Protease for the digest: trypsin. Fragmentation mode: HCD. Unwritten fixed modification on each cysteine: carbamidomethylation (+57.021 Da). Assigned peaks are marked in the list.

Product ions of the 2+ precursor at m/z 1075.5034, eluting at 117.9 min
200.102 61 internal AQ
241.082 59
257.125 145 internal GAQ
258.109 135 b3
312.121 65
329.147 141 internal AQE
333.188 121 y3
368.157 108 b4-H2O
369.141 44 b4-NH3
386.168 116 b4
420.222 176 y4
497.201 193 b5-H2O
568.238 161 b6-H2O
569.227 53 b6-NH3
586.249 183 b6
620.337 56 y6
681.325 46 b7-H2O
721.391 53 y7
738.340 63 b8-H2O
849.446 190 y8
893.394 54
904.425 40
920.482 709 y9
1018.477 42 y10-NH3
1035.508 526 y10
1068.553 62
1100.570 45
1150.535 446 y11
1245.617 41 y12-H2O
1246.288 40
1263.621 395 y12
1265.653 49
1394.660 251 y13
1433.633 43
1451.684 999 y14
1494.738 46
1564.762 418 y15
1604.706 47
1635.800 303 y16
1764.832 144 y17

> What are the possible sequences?
EGAQEALGMLDN[+0.9840]AQTSISGTR 0.99